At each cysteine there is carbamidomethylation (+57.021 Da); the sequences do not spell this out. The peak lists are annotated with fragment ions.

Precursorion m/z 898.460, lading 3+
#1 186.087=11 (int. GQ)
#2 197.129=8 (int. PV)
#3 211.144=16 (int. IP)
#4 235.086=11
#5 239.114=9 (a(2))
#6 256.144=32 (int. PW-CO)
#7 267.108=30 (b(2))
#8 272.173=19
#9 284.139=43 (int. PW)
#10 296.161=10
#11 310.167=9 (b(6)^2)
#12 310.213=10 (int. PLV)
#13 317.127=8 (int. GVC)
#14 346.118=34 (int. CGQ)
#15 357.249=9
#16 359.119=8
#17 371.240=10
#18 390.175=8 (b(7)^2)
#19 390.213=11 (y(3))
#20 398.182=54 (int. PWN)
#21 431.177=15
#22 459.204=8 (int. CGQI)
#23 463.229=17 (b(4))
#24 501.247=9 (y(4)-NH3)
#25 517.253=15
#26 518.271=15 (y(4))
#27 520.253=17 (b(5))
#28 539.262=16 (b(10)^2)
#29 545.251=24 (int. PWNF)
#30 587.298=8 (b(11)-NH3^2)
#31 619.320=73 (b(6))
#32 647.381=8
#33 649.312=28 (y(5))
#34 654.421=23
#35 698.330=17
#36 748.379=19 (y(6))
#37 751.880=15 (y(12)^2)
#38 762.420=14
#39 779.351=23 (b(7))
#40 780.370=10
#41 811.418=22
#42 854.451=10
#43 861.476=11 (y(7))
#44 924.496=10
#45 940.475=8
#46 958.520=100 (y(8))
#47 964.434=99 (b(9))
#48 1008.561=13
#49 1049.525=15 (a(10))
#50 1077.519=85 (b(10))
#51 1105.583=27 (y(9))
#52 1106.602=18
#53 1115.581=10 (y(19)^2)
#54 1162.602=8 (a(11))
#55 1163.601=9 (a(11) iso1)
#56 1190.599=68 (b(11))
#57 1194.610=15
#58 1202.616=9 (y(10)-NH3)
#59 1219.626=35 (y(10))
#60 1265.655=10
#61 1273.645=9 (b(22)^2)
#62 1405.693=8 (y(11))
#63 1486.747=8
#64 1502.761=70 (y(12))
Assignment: HEPVGVCGQIIPWNFPLVMQGWK picked at isotope +1 (prob. 0.90)
PTMs: only the fixed ones; Molecular formula: C126H186N32O30S2; Monoisotopic mass: 2691.3454 Da; Bond coverage: 18 of 22; Protein: Aldehyde dehydrogenase X, mitochondrial (ALDH1B1, P30837); Position in protein: 173-195; Taxon: Homo sapiens; Observed mass: 2692.358 Da (M+1 peak); Residues the ladder does not order: H1-E2, P3-V4, G8-Q9, G21-W22

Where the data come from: Taxon: Homo sapiens. Experimental condition: material: colon mucosa biopsy (sigmoid); clinical group: healthy control; method: nanoLC C18, Q Exactive Plus, positive DDA, label-free. The digest was prepared with trypsin. How were the ions fragmented? By HCD.